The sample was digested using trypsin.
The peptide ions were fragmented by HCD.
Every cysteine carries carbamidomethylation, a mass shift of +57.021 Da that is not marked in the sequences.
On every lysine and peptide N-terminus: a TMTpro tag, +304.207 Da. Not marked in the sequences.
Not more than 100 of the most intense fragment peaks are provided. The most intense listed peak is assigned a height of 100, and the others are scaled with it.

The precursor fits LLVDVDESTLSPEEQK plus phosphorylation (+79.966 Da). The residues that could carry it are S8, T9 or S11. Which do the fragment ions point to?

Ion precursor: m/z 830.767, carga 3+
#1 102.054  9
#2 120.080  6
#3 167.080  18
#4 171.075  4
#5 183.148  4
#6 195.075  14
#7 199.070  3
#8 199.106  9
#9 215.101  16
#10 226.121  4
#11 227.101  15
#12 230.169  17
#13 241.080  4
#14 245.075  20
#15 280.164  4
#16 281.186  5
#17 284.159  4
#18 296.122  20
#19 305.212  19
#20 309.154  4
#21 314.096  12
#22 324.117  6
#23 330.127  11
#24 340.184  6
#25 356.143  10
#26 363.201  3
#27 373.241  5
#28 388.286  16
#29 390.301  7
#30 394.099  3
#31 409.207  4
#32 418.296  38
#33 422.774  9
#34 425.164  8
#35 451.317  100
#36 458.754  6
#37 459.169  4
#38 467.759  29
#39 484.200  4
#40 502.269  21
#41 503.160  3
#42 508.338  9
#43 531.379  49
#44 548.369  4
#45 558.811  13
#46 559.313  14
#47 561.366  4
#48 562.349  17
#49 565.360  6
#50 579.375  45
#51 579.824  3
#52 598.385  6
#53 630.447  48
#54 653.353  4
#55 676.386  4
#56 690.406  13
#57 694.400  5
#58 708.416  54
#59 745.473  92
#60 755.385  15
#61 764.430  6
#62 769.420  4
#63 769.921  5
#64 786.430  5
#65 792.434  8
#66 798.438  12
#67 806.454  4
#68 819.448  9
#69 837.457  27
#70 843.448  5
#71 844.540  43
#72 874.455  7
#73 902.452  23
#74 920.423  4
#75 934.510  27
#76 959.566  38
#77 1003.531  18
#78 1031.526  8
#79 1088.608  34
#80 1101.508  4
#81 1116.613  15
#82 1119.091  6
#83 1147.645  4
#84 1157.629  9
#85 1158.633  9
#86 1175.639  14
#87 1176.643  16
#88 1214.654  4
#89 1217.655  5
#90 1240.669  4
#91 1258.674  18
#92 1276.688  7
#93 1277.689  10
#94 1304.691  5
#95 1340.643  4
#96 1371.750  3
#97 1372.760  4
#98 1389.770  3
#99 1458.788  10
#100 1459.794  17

It is on S11, making the peptide LLVDVDESTLS[Phospho]PEEQK. S11 fits y6 at 1101.508, b9 at 1276.688 and b10 at 1389.770; the alternative, T9, fails to. y6 at 1101.508, b8 at 1175.639 and b9 at 1276.688 can be explained by S11 but not by S8.

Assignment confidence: very high, 99%
Ions assigned:
imm. E 102.054
PE-CO internal 199.106
VD internal 215.101
PE internal 227.101
DE internal 245.075
tag ion 305.212
DVD internal 330.127
PEE internal 356.143
a1 390.301
S[Phospho]PE internal 394.099
b1 418.296
y1 451.317
y5-H2O^2 458.754
DVDE internal 459.169
y5^2 467.759
PEEQ internal 484.200
y6-H3PO4^2 502.269
b2 531.379
y7-H3PO4^2 558.811
y7-H3PO4^2 M+1 559.313
y2-H2O 561.366
y2-NH3 562.349
y2 579.375
b3 630.447
y3-H2O 690.406
y3 708.416
b4 745.473
y4-H2O 819.448
y4 837.457
b5 844.540
y5 934.510
b6 959.566
y6-H3PO4 1003.531
b7 1088.608
y6 1101.508
y7-H3PO4 1116.613
a8 1147.645
b8-H2O 1157.629
b8-H2O M+1 1158.633
b8 1175.639
b8 M+1 1176.643
y8-H3PO4 1217.655
b9-H2O 1258.674
b9 1276.688
b9 M+1 1277.689
y9-H3PO4 1304.691
b10-H2O 1371.750
b10-H2O M+1 1372.760
b10 1389.770
b11-H3PO4 1458.788
b11-H3PO4 M+1 1459.794